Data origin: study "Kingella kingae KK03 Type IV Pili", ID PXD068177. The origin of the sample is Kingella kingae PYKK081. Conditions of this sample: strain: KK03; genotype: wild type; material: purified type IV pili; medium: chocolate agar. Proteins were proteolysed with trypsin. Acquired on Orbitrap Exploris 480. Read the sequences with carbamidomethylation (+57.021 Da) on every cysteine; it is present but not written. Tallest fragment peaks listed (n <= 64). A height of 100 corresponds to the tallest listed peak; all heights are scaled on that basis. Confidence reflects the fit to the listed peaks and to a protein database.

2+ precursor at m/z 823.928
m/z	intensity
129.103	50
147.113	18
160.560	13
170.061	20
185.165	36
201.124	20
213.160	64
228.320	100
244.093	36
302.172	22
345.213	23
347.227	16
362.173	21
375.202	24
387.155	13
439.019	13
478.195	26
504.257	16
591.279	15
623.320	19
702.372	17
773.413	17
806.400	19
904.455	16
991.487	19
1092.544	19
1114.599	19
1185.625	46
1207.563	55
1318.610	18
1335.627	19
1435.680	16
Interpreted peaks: 129.10 = y1-H2O | 147.11 = y1 | 185.17 = a2 | 213.16 = b2 | 504.26 = y4 | 904.46 = y8 | 991.49 = y9 | 1092.54 = y10 | 1207.56 = y11 | 1318.61 = y12-NH3 | 1335.63 = y12
Peptide matches:
#1 IVVQDTSTALDDLEK (99%)
Modifications: none; Formula: C70H119N17O28; Monoisotopic mass: 1645.8410 Da; Share of listed intensity explained: 39%; Cleavages seen: 8 of 14; Source protein: L-cystine-binding protein tcyA (tcyA, A0AAX2J274); Residues: 175-189; Species: Kingella kingae